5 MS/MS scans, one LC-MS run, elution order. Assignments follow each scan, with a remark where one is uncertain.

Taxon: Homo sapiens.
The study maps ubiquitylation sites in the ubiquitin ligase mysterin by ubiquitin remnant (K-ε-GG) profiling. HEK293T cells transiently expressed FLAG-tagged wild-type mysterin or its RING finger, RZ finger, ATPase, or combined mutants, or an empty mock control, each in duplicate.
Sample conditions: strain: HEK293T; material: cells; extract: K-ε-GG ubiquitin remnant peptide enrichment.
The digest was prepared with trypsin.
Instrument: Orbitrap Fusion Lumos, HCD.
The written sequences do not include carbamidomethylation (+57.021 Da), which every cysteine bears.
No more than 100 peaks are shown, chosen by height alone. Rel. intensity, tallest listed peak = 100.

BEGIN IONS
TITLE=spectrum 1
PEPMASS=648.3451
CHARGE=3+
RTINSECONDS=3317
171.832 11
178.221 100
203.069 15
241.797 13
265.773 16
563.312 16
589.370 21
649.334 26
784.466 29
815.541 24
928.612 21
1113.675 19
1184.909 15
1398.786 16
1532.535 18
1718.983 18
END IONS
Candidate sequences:
1. SDGAEGQGQGQLLIK(+114.04)TVK (confidence 0.60)
2. another sequence or form (confidence 0.40)
Neutral mass: 1942.013 Da
Interpreted peaks: y6 at 815.541, y4 at 589.370, y7 at 928.612, b2 at 203.069

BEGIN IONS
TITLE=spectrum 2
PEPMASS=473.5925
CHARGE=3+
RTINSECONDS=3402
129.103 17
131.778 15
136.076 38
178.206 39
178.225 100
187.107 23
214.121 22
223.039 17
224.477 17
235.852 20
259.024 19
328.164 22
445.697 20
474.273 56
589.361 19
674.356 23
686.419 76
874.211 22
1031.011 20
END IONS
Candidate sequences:
1. NVNYEIPSLK(+114.04)K (confidence 0.85)
2. another sequence or form (confidence 0.15)
Mass error: -0.6 ppm | Cleavages seen: 4 of 10 | Neutral mass: 1417.756 Da | Stretches of unproven order: N1-V2, Y4-I6, S8-K11
Interpreted peaks: y5 at 686.419, Y immonium at 136.076, b2 at 214.121, b3 at 328.164, y4 at 589.361, y1-H2O at 129.103

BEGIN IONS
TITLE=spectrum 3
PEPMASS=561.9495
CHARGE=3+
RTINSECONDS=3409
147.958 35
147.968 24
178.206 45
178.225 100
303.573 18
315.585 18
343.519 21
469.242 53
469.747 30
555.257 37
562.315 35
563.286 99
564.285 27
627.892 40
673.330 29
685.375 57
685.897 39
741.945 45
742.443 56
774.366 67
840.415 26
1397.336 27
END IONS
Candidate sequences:
1. RPDADLK(+114.04)TYFTDK (confidence 0.90)
Mass error: +0.2 ppm | Cleavages seen: 3 of 12 | Neutral mass: 1682.827 Da | Stretches of unproven order: R1-D5, L6-K7, Y9-K13
Interpreted peaks: y6 at 774.366, b5 at 555.257, y5 at 673.330

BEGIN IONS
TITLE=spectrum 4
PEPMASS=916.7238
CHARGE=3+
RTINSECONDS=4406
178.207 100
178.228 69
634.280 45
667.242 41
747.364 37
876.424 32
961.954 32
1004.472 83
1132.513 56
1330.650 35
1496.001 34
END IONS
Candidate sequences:
1. YDDMAACMK(+114.04)SVTEQGAELSNEER (confidence 0.60)
2. another sequence or form (confidence 0.40)
Neutral mass: 2747.150 Da
Interpreted peaks: y9 at 1004.472, y10 at 1132.513, y5 at 634.280, b6 at 667.242, y6 at 747.364

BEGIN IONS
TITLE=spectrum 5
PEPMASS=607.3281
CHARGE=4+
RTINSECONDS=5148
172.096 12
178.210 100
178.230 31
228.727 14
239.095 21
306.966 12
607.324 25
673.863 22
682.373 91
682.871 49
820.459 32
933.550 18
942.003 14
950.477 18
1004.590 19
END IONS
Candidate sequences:
1. GLK(+114.04)MSATFIGNSTAIQELFKR (confidence 0.90)
Mass error: +1.9 ppm | Cleavages seen: 6 of 20 | Neutral mass: 2425.283 Da | Stretches of unproven order: G1-M4, S5-F8, G10-T13, Q16-R21
Interpreted peaks: y12++ at 682.373, y12++ iso1 at 682.871, y6 at 820.459, precursor++++ at 607.324, y12-NH3++ at 673.863, y8 at 1004.590, b8 at 950.477, y7 at 933.550, y17++ at 942.003